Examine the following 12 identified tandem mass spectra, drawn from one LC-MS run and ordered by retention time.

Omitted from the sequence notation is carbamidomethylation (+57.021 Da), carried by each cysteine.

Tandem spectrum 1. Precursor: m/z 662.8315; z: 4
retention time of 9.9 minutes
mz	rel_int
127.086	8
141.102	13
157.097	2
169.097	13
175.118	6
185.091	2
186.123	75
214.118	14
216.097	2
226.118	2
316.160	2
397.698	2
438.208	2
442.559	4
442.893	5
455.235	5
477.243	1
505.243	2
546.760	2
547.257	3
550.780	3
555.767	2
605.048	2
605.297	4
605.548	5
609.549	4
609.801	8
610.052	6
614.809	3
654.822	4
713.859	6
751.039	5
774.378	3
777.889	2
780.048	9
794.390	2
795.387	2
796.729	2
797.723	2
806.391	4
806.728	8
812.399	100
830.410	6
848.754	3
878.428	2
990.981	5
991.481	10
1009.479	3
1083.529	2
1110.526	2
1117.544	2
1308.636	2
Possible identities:
#1 NVPSNRPQNSQTPQNRPQQGSSAR	99%
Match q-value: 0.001
Source protein: Protein SNA4 (SNA4, Q07549)
Taxon: Saccharomyces cerevisiae
Stretches of unproven order: N1-V2, N5-R6, P7-Q8, N9-S10, N15-R16, P17-Q18, G20-A23
Marked peaks: y(1) 175.118; y(5) 477.243; y(6) 605.297; y(8) 830.410; y(10)^2 550.780; y(11)^2 614.809; y(12)^3 442.559; y(13)^2 713.859; y(14)^2 777.889; y(16)^2 878.428; y(18)^2 990.981; y(20)^3 751.039; y(21)^3 780.048; y(22)^3 812.399; y(22)^4 609.549; b(2) 214.118; y(3)-NH3 316.160; y(10)-NH3 1083.529; y(12)-NH3 1308.636; y(12)-NH3^2 654.822; y(20)-NH3^2 1117.544; a(2) 186.123; int PS-CO 157.097; int PS 185.091; int SQ 216.097; int PQ 226.118; int PSNR 455.235; y(12)^3 iso1 442.893; y(22)^4 iso1 609.801; y(22)^4 iso2 610.052; y(18)^2 iso1 991.481

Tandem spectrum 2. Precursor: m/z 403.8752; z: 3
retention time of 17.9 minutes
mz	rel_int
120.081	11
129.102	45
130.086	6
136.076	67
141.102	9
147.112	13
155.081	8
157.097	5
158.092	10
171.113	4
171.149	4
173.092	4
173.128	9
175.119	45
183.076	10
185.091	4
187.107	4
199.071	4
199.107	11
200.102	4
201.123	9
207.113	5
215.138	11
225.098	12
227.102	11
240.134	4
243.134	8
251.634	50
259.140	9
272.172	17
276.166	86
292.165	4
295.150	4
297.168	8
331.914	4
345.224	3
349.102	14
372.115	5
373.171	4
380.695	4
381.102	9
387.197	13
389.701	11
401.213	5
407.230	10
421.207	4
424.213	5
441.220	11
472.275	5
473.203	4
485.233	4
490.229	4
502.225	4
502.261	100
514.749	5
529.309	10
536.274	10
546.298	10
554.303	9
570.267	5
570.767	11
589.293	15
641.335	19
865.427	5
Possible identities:
#1 YKESLSPETR	98%
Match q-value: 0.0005
Source protein: Sterol O-acyltransferase 1 (ARE1, P25628)
Taxon: Saccharomyces cerevisiae
Stretches of unproven order: Y1-K2, S4-L5, P7-E8
Marked peaks: y(1) 175.119; y(2) 276.166; y(4) 502.261; y(4)^2 251.634; y(5) 589.293; y(5)^2 295.150; b(2) 292.165; b(3) 421.207; y(1)-NH3 158.092; y(2)-NH3 259.140; y(3)-H2O 387.197; y(4)-NH3 485.233; b(4)-H2O 490.229; int SP-CO 157.097; int SL-CO 173.128; int SP 185.091; int PE-CO 199.107; int SL 201.123; int PE 227.102; imm Y 136.076

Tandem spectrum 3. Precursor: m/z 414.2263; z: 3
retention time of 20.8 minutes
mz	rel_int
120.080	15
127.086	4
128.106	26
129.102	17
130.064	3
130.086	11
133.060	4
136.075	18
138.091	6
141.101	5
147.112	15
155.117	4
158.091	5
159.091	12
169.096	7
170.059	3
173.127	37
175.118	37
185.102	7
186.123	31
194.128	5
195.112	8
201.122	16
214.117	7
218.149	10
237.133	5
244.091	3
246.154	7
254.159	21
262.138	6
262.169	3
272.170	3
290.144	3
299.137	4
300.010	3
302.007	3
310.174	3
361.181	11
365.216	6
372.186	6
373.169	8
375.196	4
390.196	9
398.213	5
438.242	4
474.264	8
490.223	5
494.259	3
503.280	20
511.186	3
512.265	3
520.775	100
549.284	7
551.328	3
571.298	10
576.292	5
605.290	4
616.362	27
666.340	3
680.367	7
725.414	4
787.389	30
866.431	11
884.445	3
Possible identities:
#1 VTPRPSLEADR	99%
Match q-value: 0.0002
Source protein: Palmitoyltransferase PFA3 (PFA3, P42836)
Taxon: Saccharomyces cerevisiae
Stretches of unproven order: P3-R4, S6-L7
Marked peaks: y(1) 175.118; y(2) 290.144; y(3) 361.181; y(4) 490.223; y(7) 787.389; y(9)^2 520.775; y(10)^2 571.298; b(2) 201.122; b(5) 551.328; y(1)-NH3 158.091; y(9)-NH3^2 512.265; a(2) 173.127; int PRPS 438.242; int PRPSLE 680.367

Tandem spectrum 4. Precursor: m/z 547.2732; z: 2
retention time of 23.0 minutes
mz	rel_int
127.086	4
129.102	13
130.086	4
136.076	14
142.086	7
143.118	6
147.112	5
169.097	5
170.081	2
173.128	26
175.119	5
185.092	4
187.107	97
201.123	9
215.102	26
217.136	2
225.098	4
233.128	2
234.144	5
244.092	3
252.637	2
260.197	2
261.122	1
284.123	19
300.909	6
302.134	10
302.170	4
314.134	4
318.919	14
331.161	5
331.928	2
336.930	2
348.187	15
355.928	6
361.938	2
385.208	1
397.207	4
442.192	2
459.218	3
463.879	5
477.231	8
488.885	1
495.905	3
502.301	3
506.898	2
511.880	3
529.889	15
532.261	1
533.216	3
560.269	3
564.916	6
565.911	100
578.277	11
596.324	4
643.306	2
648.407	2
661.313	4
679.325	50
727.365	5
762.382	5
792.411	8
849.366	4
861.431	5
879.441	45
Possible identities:
#1 DVSITTENSK	99%
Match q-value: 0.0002
Source protein: Bud site selection protein 9 (BUD9, P53226)
Taxon: Saccharomyces cerevisiae
Stretches of unproven order: D1-V2
Marked peaks: y(1) 147.112; y(2) 234.144; y(3) 348.187; y(4) 477.231; y(5) 578.277; y(6) 679.325; y(7) 792.411; y(8) 879.441; b(2) 215.102; b(3) 302.134; y(1)-H2O 129.102; y(1)-NH3 130.086; y(3)-NH3 331.161; y(4)-H2O 459.218; y(5)-H2O 560.269; y(6)-H2O 661.313; y(8)-H2O 861.431; b(3)-H2O 284.123; b(4)-H2O 397.207; a(2) 187.107; int SI-CO 173.128; int SI 201.123; int EN 244.092; int SIT 302.170

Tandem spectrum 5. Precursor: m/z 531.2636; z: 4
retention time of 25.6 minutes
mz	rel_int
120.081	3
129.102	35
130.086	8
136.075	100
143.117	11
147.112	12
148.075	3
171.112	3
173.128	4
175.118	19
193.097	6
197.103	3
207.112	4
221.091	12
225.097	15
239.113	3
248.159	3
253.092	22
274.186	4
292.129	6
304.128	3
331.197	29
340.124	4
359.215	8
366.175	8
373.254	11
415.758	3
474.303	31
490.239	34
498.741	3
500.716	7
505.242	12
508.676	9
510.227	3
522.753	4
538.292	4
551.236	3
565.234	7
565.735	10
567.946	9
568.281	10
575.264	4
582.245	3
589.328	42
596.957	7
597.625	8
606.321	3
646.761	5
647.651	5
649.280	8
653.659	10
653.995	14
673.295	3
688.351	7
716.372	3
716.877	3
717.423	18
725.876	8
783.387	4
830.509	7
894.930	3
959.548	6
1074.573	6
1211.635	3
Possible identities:
#1 YGLSHDHTHDEIKDTVVR	99%
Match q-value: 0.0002
Source protein: Zinc-regulated transporter 1 (ZRT1, P32804)
Taxon: Saccharomyces cerevisiae
Stretches of unproven order: H5-D6, H7-T8
Marked peaks: y(1) 175.118; y(2) 274.186; y(3) 373.254; y(4) 474.303; y(5) 589.328; y(6) 717.423; y(6)^2 359.215; y(7) 830.509; y(7)^2 415.758; y(8) 959.548; y(9) 1074.573; y(10) 1211.635; y(10)^2 606.321; y(14)^3 567.946; y(15)^2 894.930; y(15)^3 596.957; y(17)^3 653.659; b(2) 221.091; b(6) 673.295; b(10)^2 582.245; b(11)^2 646.761; y(12)-H2O^2 716.372; a(2) 193.097; int GL-CO 143.117; int GL 171.112; int SH-CO 197.103; int SH 225.097; int HT 239.113; int HD 253.092; int SHD 340.124; imm Y 136.075; y(14)^3 iso1 568.281; y(17)^3 iso1 653.995; y(12)-H2O^2 iso1 716.877

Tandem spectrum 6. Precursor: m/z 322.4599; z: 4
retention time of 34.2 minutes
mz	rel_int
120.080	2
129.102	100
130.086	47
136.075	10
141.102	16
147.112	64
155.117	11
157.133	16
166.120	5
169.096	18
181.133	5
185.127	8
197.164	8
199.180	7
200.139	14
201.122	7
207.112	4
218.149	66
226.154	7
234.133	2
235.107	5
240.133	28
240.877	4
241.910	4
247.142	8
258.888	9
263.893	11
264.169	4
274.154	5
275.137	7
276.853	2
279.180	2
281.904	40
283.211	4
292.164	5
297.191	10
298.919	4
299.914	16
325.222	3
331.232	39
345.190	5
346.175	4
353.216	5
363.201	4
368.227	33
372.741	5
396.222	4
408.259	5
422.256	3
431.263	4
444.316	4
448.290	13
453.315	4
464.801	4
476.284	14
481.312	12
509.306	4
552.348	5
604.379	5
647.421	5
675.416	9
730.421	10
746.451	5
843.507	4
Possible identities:
#1 KYAIKPAALLAK	99%
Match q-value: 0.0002
Source protein: Dolichyl-diphosphooligosaccharide--protein glycosyltransferase subunit STT3 (STT3, P39007)
Taxon: Saccharomyces cerevisiae
Stretches of unproven order: K1-Y2, P6-A8
Marked peaks: y(1) 147.112; y(2) 218.149; y(3) 331.232; y(3)^2 166.120; y(4) 444.316; b(2) 292.164; b(3) 363.201; b(4) 476.284; b(5) 604.379; b(8) 843.507; b(8)^2 422.256; y(1)-H2O 129.102; y(1)-NH3 130.086; y(2)-H2O 200.139; y(2)-NH3 201.122; b(2)-H2O 274.154; b(2)-NH3 275.137; b(3)-H2O 345.190; b(3)-NH3 346.175; a(2) 264.169; a(4) 448.290; int PAA 240.133; int KPA 297.191; int PAAL 353.216; int KPAA 368.227; imm Y 136.075

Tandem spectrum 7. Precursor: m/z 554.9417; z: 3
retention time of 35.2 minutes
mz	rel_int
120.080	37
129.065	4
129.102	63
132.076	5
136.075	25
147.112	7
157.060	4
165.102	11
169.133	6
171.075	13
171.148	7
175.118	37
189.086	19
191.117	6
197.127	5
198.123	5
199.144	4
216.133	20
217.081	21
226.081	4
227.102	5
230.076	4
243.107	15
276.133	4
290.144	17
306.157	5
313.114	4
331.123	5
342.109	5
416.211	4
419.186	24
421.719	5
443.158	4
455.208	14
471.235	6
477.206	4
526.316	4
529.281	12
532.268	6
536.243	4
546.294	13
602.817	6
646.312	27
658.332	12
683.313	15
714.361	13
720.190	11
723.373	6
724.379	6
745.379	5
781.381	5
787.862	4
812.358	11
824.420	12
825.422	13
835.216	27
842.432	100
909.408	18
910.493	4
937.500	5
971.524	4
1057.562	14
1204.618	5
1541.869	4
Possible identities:
#1 TDNQFSKPVNIEDR	99%
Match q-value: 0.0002
Source protein: Serine/threonine-protein kinase KSP1 (KSP1, P38691)
Taxon: Saccharomyces cerevisiae
Stretches of unproven order: S6-K7
Marked peaks: y(1) 175.118; y(2) 290.144; y(3) 419.186; y(4) 532.268; y(5) 646.312; y(6) 745.379; y(7) 842.432; y(7)^2 421.719; y(9) 1057.562; y(9)^2 529.281; y(10) 1204.618; y(10)^2 602.817; y(13)^2 781.381; b(2) 217.081; b(3) 331.123; y(7)-H2O 824.420; y(11)-NH3^2 658.332; b(3)-H2O 313.114; a(2) 189.086; int PV-CO 169.133; int PV 197.127; int SK-H2O 198.123; int SK 216.133; int DN 230.076; int NQ 243.107; int QF 276.133; int NQFS 477.206; imm F 120.080

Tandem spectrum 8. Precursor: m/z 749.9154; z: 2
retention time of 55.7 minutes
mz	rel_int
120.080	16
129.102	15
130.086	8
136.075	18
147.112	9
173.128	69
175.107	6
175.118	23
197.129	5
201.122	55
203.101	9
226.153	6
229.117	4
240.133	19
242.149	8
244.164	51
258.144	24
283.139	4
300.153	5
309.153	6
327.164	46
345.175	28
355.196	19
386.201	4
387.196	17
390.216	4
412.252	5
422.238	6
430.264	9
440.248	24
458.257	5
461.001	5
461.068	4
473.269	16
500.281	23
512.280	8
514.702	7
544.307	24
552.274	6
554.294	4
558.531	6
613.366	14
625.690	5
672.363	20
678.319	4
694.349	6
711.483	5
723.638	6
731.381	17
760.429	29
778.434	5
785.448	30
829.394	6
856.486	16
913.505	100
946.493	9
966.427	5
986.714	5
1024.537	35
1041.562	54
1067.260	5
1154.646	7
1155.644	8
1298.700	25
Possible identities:
#1 SIGSIQGALQATQPK	99%
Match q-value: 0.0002
Source protein: Acyl-coenzyme A diphosphatase SCS3 (SCS3, P53012)
Taxon: Saccharomyces cerevisiae
Stretches of unproven order: S1-I2, T12-Q13
Marked peaks: y(1) 147.112; y(2) 244.164; y(4) 473.269; y(5) 544.307; y(6) 672.363; y(7) 785.448; y(8) 856.486; y(9) 913.505; y(10) 1041.562; y(11) 1154.646; y(13) 1298.700; b(2) 201.122; b(3) 258.144; b(4) 345.175; b(5) 458.257; y(1)-H2O 129.102; y(1)-NH3 130.086; y(2)-H2O 226.153; y(3)-NH3 355.196; y(10)-NH3 1024.537; y(10)-H2O^2 512.280; b(3)-H2O 240.133; b(4)-H2O 327.164; b(5)-H2O 440.248; a(2) 173.128; a(5) 430.264; int IQ 242.149; int GSIQ 386.201; y(11) iso1 1155.644

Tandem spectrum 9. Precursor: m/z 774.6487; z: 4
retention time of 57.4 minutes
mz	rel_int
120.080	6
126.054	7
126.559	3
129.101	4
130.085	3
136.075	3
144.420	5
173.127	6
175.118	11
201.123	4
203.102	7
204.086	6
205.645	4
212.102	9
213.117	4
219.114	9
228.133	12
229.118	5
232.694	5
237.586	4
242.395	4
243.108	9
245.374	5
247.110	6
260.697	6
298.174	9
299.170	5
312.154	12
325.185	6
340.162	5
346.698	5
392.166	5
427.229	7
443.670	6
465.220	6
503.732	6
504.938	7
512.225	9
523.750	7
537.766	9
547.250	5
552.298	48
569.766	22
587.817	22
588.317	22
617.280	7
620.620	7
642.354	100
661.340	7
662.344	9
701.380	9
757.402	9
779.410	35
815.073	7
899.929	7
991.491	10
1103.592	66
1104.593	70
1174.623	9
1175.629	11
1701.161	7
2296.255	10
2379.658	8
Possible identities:
#1 VNGGHPVTTQM(ox)VETVQNLAPNLHPEQIR	90%
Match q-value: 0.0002
Source protein: Coupling of ubiquitin conjugation to ER degradation protein 1 (CUE1, P38428)
Taxon: Saccharomyces cerevisiae
Stretches of unproven order: V1-H5, P6-V7, T8-Q10, V12-Q16, N17-L18, P20-N21, P24-I27
Marked peaks: y(1) 175.118; y(5) 642.354; y(6) 779.410; y(7)^3 298.174; y(9) 1103.592; y(9)^2 552.298; y(10) 1174.623; y(10)^2 587.817; y(12)^2 701.380; b(5) 465.220; b(7) 661.340; b(10) 991.491; b(11)^2 569.766; int VT-CO 173.127; int VT 201.123; int TT 203.102; int PN 212.102; int M(ox)V-CO 219.114; int VQ 228.133; int VE 229.118; int QN 243.108; int M(ox)V 247.110; int NLA 299.170; int PNL 325.185; int QNLA 427.229; y(10)^2 iso1 588.317; y(9) iso1 1104.593; y(10) iso1 1175.629

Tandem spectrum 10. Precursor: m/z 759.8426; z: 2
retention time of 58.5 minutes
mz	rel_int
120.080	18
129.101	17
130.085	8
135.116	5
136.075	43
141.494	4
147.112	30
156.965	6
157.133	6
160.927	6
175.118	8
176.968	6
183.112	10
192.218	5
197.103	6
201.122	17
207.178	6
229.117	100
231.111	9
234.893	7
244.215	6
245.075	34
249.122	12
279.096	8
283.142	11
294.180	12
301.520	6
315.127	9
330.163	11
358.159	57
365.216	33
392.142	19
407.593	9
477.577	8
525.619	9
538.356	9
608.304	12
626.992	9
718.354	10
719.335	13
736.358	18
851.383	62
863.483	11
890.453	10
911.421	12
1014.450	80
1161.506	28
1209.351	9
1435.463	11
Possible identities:
#1 IDEFYDQNEAFK	99%
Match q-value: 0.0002
Source protein: Nucleus export protein BRL1 (BRL1, P38770)
Taxon: Saccharomyces cerevisiae
Stretches of unproven order: I1-D2, N8-E9
Marked peaks: y(1) 147.112; y(2) 294.180; y(3) 365.216; y(5) 608.304; y(6) 736.358; y(7) 851.383; y(8) 1014.450; y(9) 1161.506; b(2) 229.117; b(3) 358.159; y(1)-H2O 129.101; y(1)-NH3 130.085; y(6)-H2O 718.354; y(6)-NH3 719.335; a(2) 201.122; a(3) 330.163; int DE 245.075; int YD 279.096; int NEA 315.127; int DEF 392.142; imm F 120.080; imm Y 136.075

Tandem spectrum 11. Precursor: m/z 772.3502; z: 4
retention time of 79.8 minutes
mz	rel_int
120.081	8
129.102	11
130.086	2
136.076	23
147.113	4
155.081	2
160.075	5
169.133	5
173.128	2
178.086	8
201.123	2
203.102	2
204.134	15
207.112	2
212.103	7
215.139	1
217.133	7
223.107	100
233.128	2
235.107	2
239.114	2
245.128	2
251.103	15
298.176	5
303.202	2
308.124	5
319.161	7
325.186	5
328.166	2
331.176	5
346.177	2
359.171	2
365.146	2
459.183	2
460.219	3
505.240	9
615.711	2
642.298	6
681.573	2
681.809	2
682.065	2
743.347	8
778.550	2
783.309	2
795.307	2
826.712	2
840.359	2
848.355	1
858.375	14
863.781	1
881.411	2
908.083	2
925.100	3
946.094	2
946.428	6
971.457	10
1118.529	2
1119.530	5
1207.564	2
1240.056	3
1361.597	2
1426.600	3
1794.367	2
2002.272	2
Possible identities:
#1 SYGGPFTNNEKPVQAACM(ox)FLDTHWDGK	99%
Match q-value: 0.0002
Source protein: Putative zinc metalloproteinase YIL108W (YIL108W, P40483)
Taxon: Saccharomyces cerevisiae
Stretches of unproven order: S1-Y2, P5-F6, T7-K11, P12-M18
Marked peaks: y(1) 147.113; y(2) 204.134; y(3) 319.161; y(4) 505.240; y(5) 642.298; y(6) 743.347; y(7) 858.375; y(8) 971.457; y(9) 1118.529; y(16)^2 946.428; y(21)^3 826.712; y(23)^3 908.083; y(25)^3 946.094; b(2) 251.103; b(3) 308.124; b(4) 365.146; y(1)-H2O 129.102; y(1)-NH3 130.086; y(7)-H2O 840.359; y(11)-CH4SO 1361.597; a(2) 223.107; int GP 155.081; int GGP 212.103; int PF-CO 217.133; int TH 239.114; int PF 245.128; int PVQ 325.186; int PFT-H2O 328.166; int PFT 346.177; int GGPF 359.171; int TNNE 459.183; int PFTN 460.219; imm F 120.081; imm Y 136.076

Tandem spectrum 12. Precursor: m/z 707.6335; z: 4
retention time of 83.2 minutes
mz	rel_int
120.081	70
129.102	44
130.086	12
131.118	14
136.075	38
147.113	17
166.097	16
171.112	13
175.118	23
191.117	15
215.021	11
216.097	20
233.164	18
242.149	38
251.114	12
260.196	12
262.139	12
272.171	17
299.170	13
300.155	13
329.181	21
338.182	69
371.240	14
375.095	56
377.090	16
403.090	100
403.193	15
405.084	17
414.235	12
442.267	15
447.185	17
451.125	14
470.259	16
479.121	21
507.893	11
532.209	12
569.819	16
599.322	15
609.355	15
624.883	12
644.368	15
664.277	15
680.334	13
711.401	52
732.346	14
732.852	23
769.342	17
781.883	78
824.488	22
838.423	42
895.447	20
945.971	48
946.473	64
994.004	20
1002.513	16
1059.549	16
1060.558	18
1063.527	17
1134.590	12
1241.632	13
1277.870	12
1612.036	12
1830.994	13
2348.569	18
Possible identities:
#1 IQGLEGIILTNIVSNSDKVAENKEDK	90%
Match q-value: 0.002
Source protein: Vacuolar protein sorting/targeting protein VPS10 (PEP1, P32319)
Taxon: Saccharomyces cerevisiae
Stretches of unproven order: I1-Q2, L4-I7, S14-D17, K18-E24
Marked peaks: y(1) 147.113; y(2) 262.139; y(9) 1060.558; y(13)^2 732.346; y(14)^2 781.883; y(15)^2 838.423; y(16)^2 895.447; y(17)^2 945.971; y(18)^2 1002.513; b(2) 242.149; b(3) 299.170; b(7) 711.401; b(8) 824.488; y(1)-H2O 129.102; y(1)-NH3 130.086; y(18)-NH3^2 994.004; int GLE 300.155; int LTN 329.181; int NIVS 414.235; int ILTN 442.267; y(13)^2 iso1 732.852; y(17)^2 iso1 946.473

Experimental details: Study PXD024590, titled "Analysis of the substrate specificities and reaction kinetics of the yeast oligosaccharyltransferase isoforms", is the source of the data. The sample comes from Saccharomyces cerevisiae. The sample: strain: BY4742 derivative; material: purified oligosaccharyltransferase complex; genotype: OST3 complex only (ost6 deletion, OST3 overexpression, OST4-1D4 tag); extract: tryptic peptides, EndoH deglycosylated. enzyme=trypsin. Setup: Q Exactive, HCD.